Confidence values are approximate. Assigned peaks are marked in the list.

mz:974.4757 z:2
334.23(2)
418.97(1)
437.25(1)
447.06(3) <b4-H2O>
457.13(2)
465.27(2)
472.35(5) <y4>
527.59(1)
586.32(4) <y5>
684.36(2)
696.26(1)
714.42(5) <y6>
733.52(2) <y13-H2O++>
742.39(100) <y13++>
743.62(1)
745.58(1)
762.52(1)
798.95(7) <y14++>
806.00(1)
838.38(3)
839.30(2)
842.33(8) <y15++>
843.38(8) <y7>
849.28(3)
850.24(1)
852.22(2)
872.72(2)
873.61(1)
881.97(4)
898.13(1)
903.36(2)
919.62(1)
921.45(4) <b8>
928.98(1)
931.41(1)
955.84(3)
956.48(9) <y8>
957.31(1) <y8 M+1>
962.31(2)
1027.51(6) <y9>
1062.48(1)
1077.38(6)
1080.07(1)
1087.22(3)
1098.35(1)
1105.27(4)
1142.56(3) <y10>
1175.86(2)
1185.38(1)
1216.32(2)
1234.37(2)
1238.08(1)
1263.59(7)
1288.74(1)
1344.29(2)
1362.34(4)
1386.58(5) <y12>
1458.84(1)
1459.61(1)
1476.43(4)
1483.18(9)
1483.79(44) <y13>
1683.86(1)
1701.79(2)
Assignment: YTSLPPFDAIEQNPEAR (99%)
Monoisotopic mass: 1946.9374 Da
Mass error: -0.3 ppm
Backbone bonds with an ion: 11 of 16
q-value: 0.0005
From protein: Phosphoserine aminotransferase (OJ1134F05.4, A3AEA3)
Location: 189-205
Taxon: Oryza sativa
Measured neutral mass: 1946.937 Da
Stretches of unproven order: Y1-T2, P6-F7, P14-R17

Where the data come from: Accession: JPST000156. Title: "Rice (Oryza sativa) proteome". Sample organism: Oryza sativa. Experimental condition: material: undifferentiated cultured cells; extract: tryptic digest; fraction: SCX fraction 1. Proteins were cut into peptides with trypsin. Analysis was carried out on LTQ Orbitrap. Fragment tolerance: 0.5 m/z.